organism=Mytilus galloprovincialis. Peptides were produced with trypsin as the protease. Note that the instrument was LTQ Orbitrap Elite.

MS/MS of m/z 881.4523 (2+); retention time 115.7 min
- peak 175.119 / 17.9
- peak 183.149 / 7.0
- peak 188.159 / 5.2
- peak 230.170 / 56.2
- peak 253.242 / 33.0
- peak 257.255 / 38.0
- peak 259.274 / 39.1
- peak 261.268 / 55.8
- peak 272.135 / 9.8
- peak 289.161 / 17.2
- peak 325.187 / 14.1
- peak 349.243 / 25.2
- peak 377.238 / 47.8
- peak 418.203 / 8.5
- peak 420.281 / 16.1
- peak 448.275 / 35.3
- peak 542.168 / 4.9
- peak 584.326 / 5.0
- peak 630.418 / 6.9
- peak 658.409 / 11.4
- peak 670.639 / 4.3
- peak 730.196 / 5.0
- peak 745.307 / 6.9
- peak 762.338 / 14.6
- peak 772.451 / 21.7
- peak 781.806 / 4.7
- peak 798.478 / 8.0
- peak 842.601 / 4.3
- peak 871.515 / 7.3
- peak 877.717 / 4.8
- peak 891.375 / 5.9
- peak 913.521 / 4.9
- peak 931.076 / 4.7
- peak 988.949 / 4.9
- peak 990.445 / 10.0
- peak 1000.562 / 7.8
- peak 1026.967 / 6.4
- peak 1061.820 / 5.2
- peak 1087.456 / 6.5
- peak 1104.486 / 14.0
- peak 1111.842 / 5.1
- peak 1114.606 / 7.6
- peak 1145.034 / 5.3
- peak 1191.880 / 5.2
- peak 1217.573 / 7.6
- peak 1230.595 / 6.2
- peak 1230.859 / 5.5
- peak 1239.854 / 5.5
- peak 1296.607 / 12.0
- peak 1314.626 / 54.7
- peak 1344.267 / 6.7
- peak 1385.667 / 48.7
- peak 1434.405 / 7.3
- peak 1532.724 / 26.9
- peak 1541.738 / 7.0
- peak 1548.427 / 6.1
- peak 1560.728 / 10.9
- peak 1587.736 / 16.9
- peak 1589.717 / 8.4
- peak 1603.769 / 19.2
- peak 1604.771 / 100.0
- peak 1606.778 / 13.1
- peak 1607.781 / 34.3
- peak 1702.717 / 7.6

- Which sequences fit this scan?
  1. (tmt)-FAPINVENTEENR	firm

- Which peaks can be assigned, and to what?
  175.119 -> y1 | 230.170 -> intact tag | 272.135 -> y2-NH3 | 289.161 -> y2 | 325.187 -> int PIN | 349.243 -> a1 | 377.238 -> b1 | 418.203 -> y3 | 420.281 -> a2 | 448.275 -> b2 | 630.418 -> a4 | 658.409 -> b4 | 745.307 -> y6-NH3 | 762.338 -> y6 | 772.451 -> b5 | 871.515 -> b6 | 891.375 -> y7 | 990.445 -> y8 | 1000.562 -> b7 | 1087.456 -> y9-NH3 | 1104.486 -> y9 | 1114.606 -> b8 | 1217.573 -> y10 | 1296.607 -> y11-H2O | 1314.626 -> y11 | 1385.667 -> y12

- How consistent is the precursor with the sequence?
  The calculated m/z is 881.4521, so the error is +0.2 ppm.